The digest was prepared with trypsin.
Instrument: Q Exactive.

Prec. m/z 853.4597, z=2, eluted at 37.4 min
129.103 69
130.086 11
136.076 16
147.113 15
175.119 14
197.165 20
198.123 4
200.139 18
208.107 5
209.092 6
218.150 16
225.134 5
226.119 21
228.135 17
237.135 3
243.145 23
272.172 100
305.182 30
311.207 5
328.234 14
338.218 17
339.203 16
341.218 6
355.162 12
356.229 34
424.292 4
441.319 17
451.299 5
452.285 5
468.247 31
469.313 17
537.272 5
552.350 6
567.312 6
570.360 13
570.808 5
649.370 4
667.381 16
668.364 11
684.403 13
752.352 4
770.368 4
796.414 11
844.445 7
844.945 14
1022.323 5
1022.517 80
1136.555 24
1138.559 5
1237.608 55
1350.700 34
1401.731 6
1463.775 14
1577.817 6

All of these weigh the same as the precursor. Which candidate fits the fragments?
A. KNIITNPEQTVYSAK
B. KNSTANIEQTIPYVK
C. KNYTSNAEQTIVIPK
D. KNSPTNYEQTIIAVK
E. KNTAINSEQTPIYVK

The answer is A. The b and y ion matches total 19 for A, 4 for B, 4 for C, 4 for D and 4 for E.

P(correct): 0.99
Fragment annotation: 1022.517 [y9], 129.103 [y1-H2O], 1237.608 [y11], 356.229 [b3], 1350.700 [y12], 468.247 [y4], 305.182 [y3], 1136.555 [y10], 243.145 [b2], 226.119 [b2-NH3], 200.139 [y2-H2O], 441.319 [a4], 338.218 [b3-H2O], 228.135 [internal NI], 469.313 [b4], 667.381 [b6-NH3], 218.150 [y2], 136.076 [imm(Y)], 339.203 [b3-NH3], 147.113 [y1], 844.945 [precursor-NH3++], 328.234 [a3], 1463.775 [y13], 570.360 [b5], 684.403 [b6], 355.162 [internal PEQ], 130.086 [y1-NH3], 796.414 [y7], 668.364 [y6], 844.445 [precursor-H2O++], 1577.817 [y14], 341.218 [internal NII], 552.350 [b5-H2O], 1401.731 [b12], 567.312 [y5], 225.134 [b2-H2O], 452.285 [b4-NH3], 451.299 [b4-H2O]